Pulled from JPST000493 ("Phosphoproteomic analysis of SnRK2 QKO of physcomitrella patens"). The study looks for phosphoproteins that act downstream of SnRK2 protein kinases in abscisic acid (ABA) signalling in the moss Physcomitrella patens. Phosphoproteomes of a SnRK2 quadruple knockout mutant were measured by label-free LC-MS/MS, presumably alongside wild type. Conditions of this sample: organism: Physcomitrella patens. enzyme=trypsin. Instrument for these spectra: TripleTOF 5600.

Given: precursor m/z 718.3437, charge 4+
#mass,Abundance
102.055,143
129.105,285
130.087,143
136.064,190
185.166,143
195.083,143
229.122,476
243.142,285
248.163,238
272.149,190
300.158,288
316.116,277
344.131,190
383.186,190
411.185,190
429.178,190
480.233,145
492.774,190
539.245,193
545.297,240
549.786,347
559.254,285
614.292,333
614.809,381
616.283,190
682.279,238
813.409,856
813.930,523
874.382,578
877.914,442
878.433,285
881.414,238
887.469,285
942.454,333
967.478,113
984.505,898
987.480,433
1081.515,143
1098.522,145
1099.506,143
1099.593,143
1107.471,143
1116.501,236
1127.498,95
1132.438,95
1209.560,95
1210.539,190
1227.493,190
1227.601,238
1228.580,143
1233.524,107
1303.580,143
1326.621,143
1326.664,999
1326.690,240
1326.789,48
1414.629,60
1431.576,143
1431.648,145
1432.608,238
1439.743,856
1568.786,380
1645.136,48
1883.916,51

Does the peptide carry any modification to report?
The answer is no.

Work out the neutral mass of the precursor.
The m/z less the proton mass (1.00728), all multiplied by 4, is 2869.346 Da.

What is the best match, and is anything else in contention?
LDDSKGEELEEGEIVENPADRPAETK, 99%

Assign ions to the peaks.
E immonium at 102.055 | y1-NH3 at 130.087 | b2 at 229.122 | y2 at 248.163 | internal-GEI at 300.158 | internal-GEE at 316.116 | b8-NH3(2+) at 429.178 | y5 at 545.297 | y10(2+) at 549.786 | y11(2+) at 614.292 | b6 at 616.283 | y15(2+) at 813.409 | b8 at 874.382 | y16(2+) at 877.914 | y24(3+) at 881.414 | y8 at 887.469 | y17(2+) at 942.454 | y9-NH3 at 967.478 | y9 at 984.505 | b9 at 987.480 | y10-NH3 at 1081.515 | b10 at 1116.501 | y11 at 1227.601 | b24-NH3(2+) at 1303.580 | y12 at 1326.664 | y13 at 1439.743 | y14 at 1568.786 | y17 at 1883.916

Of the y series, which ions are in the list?
y2, y5, y8, y9, y10, y11, y12, y13, y14, y15, y16, y17 and y24.

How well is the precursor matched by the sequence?
Error in ppm: -0.3 (calculated m/z 718.3439).

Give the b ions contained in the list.
b2, b6, b8, b9 and b10.